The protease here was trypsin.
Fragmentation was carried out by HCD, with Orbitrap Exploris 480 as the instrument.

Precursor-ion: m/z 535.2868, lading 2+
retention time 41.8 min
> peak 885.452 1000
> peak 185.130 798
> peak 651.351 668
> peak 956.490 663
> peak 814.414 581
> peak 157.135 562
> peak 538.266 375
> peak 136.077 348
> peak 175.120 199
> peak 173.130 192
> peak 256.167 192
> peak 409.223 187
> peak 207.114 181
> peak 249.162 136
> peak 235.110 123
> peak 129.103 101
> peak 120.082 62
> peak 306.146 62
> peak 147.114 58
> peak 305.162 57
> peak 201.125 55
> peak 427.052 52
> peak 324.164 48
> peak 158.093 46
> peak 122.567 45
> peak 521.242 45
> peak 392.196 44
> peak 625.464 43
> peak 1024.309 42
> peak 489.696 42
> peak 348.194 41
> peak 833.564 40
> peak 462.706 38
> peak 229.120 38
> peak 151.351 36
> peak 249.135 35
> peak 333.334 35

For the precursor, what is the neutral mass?
Neutral mass = 2 × (m/z − 1.00728) = 1068.559 Da.

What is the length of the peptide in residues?
Its length is 9 residues.

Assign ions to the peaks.
y7 = 885.45, b2 = 185.13, y5 = 651.35, y8 = 956.49, y6 = 814.41, a2 = 157.14, y4 = 538.27, immonium Y = 136.08, y1 = 175.12, b3 = 256.17, y3 = 409.22, AY-CO internal = 207.11, AY internal = 235.11, immonium F = 120.08, AAY internal = 306.15, y2-NH3 = 305.16, y1-NH3 = 158.09, y4-NH3 = 521.24, y3-NH3 = 392.20, AYI internal = 348.19

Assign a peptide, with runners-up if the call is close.
IAAYIESFR
Confidence: secure

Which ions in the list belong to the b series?
b2 and b3.

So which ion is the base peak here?
Identity of m/z 885.452: y7 - the last 7 residues (AYIESFR), charge 1+.

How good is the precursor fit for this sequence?
By calculation the m/z is 535.2875, which means an error of -1.3 ppm.

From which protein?
Aspartate--tRNA ligase, cytoplasmic (LOC113507036, A0A7E5WXW5), residues 487 to 495; it is shared, with other genes numbering 1.